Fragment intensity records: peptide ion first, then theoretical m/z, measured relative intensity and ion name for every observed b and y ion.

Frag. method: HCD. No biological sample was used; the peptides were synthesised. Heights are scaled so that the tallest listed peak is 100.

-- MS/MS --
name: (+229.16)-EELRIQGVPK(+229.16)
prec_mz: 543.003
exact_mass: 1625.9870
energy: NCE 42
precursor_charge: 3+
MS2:
ion at 237.17, 20 (y2^2)
ion at 359.21, 18 (b1)
ion at 376.28, 22 (y1)
ion at 379.22, 16 (b4^2)
ion at 435.77, 1 (b5^2)
ion at 473.33, 100 (y2)
ion at 488.26, 30 (b2)
ion at 499.80, 4 (b6^2)
ion at 513.83, 2 (y7^2)
ion at 528.31, 12 (b7^2)
ion at 570.38, 21 (y8^2)
ion at 572.40, 3 (y3)
ion at 577.84, 7 (b8^2)
ion at 601.34, 10 (b3)
ion at 626.37, 2 (b9^2)
ion at 629.42, 9 (y4)
ion at 634.90, 7 (y9^2)
ion at 757.48, 4 (y5)
ion at 870.56, 3 (y6)
ion at 998.58, 1 (b6)
ion at 1055.60, 3 (b7)
ion at 1154.67, 3 (b8)

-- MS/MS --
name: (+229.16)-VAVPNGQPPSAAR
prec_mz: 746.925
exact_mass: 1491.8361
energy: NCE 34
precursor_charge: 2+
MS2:
ion at 175.12, 12 (y1)
ion at 317.19, 3 (y3)
ion at 329.24, 33 (b1)
ion at 400.28, 62 (b2)
ion at 497.76, 2 (y10^2)
ion at 499.34, 87 (b3)
ion at 501.28, 2 (y5)
ion at 598.33, 21 (y6)
ion at 710.44, 3 (b5)
ion at 726.39, 2 (y7)
ion at 767.46, 3 (b6)
ion at 783.41, 5 (y8)
ion at 895.52, 24 (b7)
ion at 897.45, 4 (y9)
ion at 994.51, 100 (y10)
ion at 1093.57, 14 (y11)
ion at 1164.61, 32 (y12)
ion at 1318.73, 3 (b12)

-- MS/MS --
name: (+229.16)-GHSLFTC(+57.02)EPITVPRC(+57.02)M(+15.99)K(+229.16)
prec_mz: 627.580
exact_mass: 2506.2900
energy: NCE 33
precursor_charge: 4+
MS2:
ion at 212.63, 2 (b2^2)
ion at 256.14, 12 (b3^2)
ion at 287.19, 1 (b1)
ion at 312.69, 20 (b4^2)
ion at 376.28, 2 (y1)
ion at 386.22, 16 (b5^2)
ion at 424.25, 7 (b2)
ion at 436.75, 12 (b6^2)
ion at 449.59, 9 (y9^3)
ion at 468.75, 9 (y5^2)
ion at 511.28, 15 (b3)
ion at 516.76, 7 (b7^2)
ion at 518.29, 4 (y6^2)
ion at 568.81, 28 (y7^2)
ion at 581.28, 10 (b8^2)
ion at 624.37, 25 (b4)
ion at 625.35, 16 (y8^2)
ion at 629.81, 3 (b9^2)
ion at 673.88, 100 (y9^2)
ion at 738.40, 15 (y10^2)
ion at 771.44, 11 (b5)
ion at 786.41, 9 (b12^2)
ion at 818.41, 14 (y11^2)
ion at 868.94, 10 (y12^2)
ion at 872.48, 5 (b6)
ion at 942.47, 3 (y13^2)
ion at 1032.51, 1 (b7)
ion at 1161.56, 4 (b8)

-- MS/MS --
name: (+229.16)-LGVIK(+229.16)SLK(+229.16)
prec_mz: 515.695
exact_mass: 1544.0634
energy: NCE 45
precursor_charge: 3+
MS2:
ion at 343.25, 46 (b1)
ion at 376.28, 76 (y1)
ion at 400.28, 81 (b2)
ion at 467.33, 13 (y4^2)
ion at 485.35, 12 (b5^2)
ion at 489.36, 40 (y2)
ion at 499.34, 100 (b3)
ion at 523.87, 17 (y5^2)
ion at 528.86, 17 (b6^2)
ion at 573.40, 5 (y6^2)
ion at 576.39, 82 (y3)
ion at 585.40, 8 (b7^2)
ion at 601.92, 29 (y7^2)
ion at 612.43, 43 (b4)
ion at 933.65, 11 (y4)
ion at 1202.82, 7 (y7)

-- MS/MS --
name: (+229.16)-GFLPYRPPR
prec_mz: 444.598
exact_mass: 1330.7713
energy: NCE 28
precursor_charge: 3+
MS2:
ion at 175.12, 20 (y1)
ion at 185.12, 7 (y3^2)
ion at 263.17, 2 (y4^2)
ion at 272.17, 2 (y2)
ion at 287.19, 5 (b1)
ion at 344.70, 3 (y5^2)
ion at 369.22, 56 (y3)
ion at 393.22, 12 (y6^2)
ion at 434.26, 79 (b2)
ion at 449.77, 4 (y7^2)
ion at 482.28, 53 (b6^2)
ion at 523.30, 4 (y8^2)
ion at 547.34, 100 (b3)
ion at 579.34, 9 (b8^2)
ion at 785.44, 4 (y6)
ion at 807.46, 3 (b5)

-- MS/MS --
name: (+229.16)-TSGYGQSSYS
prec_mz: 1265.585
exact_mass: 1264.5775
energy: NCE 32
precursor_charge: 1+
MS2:
ion at 269.11, 1 (y2)
ion at 331.22, 34 (b1)
ion at 418.25, 34 (b2)
ion at 475.27, 45 (b3)
ion at 628.26, 2 (y6)
ion at 638.33, 72 (b4)
ion at 695.36, 54 (b5)
ion at 823.41, 100 (b6)
ion at 910.45, 61 (b7)
ion at 935.37, 3 (y9)
ion at 997.48, 68 (b8)
ion at 1160.54, 44 (b9)

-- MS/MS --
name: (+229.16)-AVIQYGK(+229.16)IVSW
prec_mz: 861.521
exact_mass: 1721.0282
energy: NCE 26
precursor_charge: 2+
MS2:
ion at 301.21, 15 (b1)
ion at 400.28, 25 (b2)
ion at 513.36, 18 (b3)
ion at 609.88, 22 (b7^2)
ion at 641.42, 17 (b4)
ion at 666.43, 45 (b8^2)
ion at 715.96, 100 (b9^2)
ion at 759.48, 58 (b10^2)
ion at 804.48, 14 (b5)
ion at 918.56, 20 (y6)
ion at 1081.62, 19 (y7)
ion at 1209.68, 25 (y8)
ion at 1322.77, 23 (y9)
ion at 1421.84, 14 (y10)

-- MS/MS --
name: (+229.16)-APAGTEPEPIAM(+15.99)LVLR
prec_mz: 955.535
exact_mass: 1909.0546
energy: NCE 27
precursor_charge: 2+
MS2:
ion at 175.12, 9 (y1)
ion at 301.21, 100 (b1)
ion at 469.30, 9 (b3)
ion at 756.41, 36 (b6)
ion at 805.43, 55 (y15^2)
ion at 928.56, 18 (y8)
ion at 982.50, 18 (b8)
ion at 1154.66, 18 (y10)
ion at 1609.86, 18 (y15)